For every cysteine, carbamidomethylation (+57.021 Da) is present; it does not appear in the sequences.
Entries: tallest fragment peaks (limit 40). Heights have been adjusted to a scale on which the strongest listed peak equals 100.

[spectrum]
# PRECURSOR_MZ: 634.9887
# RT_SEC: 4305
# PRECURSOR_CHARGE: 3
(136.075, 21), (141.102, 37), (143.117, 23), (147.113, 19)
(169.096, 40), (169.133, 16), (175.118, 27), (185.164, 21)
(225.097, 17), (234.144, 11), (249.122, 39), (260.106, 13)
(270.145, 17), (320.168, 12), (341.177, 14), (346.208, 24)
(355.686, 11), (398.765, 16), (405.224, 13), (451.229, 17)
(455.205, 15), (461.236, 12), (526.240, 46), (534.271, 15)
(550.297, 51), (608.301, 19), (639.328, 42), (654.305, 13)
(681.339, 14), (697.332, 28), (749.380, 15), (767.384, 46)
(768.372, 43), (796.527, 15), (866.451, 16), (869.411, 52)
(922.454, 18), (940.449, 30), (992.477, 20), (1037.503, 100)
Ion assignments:
y1 +R 175.118
y3 +MV 405.224
y4 +E 534.271
y5 +Y 697.332
y6 +A 768.372
y7 +T 869.411
y8 +A 940.449
y9 +P 1037.503
b2 +HS 225.097
b4 +VM 455.205
b5 +A 526.240
b6 +I 639.328
b6²⁺ 320.168
b7²⁺ +A 355.686
b8 +G 767.384
b9 +V 866.451
y8-H2O 922.454
b8-H2O 749.380
internal PA-CO 141.102
internal PA 169.096
internal PAT 270.145
Imm-Y 136.075
Peptide call: HSVMAIAGVPATAYEMVR
Chance of being right: 99%
Competing matches: n/a
Mods: none
Chemical formula: C83H135N23O24S2
Calculated mass: 1901.9492 Da
Mass error: -2.6 ppm
Explained intensity: 65%
Cleavages seen: 14 of 17
Order not shown by the fragments: H1-S2, V3-M4, M16-V17

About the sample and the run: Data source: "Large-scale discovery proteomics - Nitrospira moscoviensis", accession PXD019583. The specimen is from Nitrospira moscoviensis. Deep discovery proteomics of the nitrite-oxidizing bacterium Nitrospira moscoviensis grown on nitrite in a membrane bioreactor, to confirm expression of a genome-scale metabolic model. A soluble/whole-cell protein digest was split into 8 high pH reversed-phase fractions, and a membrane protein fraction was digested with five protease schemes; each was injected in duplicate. The sample: run type: fraction series; strain: M-1; genome: NZ_CP011801.1; material: cells; medium: NOB mineral salts medium with nitrite; setting: membrane bioreactor, steady state; extract: soluble protein fraction, high pH reversed-phase fractionated; fraction: high pH fraction 6. Proteins were digested with trypsin. Spectrometer: Q Exactive.